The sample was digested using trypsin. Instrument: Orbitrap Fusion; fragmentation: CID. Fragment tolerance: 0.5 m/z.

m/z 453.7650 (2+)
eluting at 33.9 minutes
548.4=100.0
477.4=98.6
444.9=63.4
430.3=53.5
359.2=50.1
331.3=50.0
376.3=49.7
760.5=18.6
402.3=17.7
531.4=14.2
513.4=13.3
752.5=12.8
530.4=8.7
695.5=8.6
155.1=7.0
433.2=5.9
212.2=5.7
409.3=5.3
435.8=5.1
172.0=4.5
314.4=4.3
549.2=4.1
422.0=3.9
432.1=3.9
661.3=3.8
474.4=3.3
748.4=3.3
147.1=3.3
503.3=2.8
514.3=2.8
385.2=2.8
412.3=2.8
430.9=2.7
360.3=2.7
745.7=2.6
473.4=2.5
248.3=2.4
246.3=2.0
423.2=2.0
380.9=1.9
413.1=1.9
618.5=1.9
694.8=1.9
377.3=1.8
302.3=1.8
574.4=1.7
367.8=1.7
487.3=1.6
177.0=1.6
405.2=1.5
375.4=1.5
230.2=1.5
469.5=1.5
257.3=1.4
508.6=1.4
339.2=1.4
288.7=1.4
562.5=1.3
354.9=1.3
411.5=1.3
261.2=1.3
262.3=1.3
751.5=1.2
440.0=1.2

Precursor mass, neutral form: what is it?
905.515 Da, calculated as (m/z − 1.00728) × 2.

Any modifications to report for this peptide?
Yes, specifically a TMT 6/10/11-plex tag on K7.

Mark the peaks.
b(2) 155.1
b(3) 212.2
b(4) 359.2
b(4) iso1 360.3
y(1) 376.3
y(1) iso1 377.3
a(5) 402.3
b(5)-H2O 412.3
b(5) 430.3
precursor-H2O(2+) 444.9
y(2) 477.4
b(6)-H2O 513.4
b(6)-H2O iso1 514.3
y(3)-H2O 530.4
b(6) or y(3)-NH3 531.4
y(3) 548.4
y(3) iso1 549.2
y(4) 695.5
y(5) 752.5

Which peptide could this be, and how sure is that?
GPGFATK[TMT6plex] (secure, 98%)